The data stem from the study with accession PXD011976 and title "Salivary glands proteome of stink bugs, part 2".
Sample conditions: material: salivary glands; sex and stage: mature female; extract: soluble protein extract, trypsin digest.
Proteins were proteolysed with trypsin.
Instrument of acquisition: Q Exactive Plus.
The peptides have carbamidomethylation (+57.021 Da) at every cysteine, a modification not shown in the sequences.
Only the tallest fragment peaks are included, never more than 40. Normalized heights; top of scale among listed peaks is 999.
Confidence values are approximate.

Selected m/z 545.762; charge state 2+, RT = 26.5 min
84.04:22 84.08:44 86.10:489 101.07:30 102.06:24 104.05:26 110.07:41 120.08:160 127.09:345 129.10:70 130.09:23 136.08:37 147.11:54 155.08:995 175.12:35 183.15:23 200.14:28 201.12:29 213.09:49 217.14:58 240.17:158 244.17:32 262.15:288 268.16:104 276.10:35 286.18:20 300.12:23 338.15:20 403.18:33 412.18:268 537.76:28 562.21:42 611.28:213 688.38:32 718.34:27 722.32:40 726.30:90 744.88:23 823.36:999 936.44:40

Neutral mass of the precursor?
1089.509 Da, i.e. (m/z − 1.00728) × 2.

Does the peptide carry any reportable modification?
Modifications to report: none.

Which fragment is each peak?
175.12: y1, 262.15: y2, 611.28: y5, 726.30: y6, 823.36: y7, 412.18: y7^2+, 936.44: y8, 155.08: b2, 268.16: b3, 403.18: y7-H2O^2+, 127.09: a2, 240.17: a3, 213.09: internal PD, 300.12: internal PDS, 562.21: internal PDSFD, 86.10: immonium L/I, 120.08: immonium F

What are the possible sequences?
GPIPDSFDSR
Est. probability: 99%

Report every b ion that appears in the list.
b2 and b3.